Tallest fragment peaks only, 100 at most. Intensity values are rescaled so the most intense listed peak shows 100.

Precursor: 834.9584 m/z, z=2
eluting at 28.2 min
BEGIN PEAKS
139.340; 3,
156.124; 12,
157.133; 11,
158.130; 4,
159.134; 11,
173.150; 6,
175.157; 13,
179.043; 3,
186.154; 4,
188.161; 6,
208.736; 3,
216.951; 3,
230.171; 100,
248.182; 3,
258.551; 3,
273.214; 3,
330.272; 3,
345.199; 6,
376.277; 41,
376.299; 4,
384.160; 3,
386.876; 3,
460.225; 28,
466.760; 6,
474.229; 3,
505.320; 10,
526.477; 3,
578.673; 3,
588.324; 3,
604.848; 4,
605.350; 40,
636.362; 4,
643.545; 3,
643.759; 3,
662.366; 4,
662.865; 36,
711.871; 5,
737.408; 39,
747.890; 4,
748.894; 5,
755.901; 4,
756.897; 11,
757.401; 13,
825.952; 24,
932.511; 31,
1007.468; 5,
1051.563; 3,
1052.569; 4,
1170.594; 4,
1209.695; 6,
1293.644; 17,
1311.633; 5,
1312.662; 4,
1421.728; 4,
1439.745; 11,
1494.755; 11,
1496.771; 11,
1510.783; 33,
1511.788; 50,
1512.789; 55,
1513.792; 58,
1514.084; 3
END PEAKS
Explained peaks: 230.171: cleaved tag, 345.199: b1, 376.277: y1, 460.225: b2, 466.760: b4++, 505.320: y2, 588.324: int DK[+229.1629]D, 605.350: y6++, 636.362: y3, 662.865: y7++, 737.408: y4, 825.952: p-H2O++, 932.511: b4, 1209.695: y6, 1293.644: b7
Leading candidate: [+229.1629]-DDK[+229.1629]DTMEK[+229.1629]
Match probability: 98%
Molecular formula: C62[13C]12H124N13[15N]3O24S
Mass error: +0.8 ppm
Matched intensity: 48%
Bond coverage: 6 of 7
Species: Oreochromis niloticus
Neutral mass: 1667.902 Da
Residues the ladder does not order: K3-D4

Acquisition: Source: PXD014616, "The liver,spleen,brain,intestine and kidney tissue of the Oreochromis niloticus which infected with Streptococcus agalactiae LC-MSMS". Sample: Oreochromis niloticus niloticus. Recorded for this sample: fraction: 5. The peptides result from digestion with trypsin. Acquisition details: instrument Q Exactive, fragmentation HCD.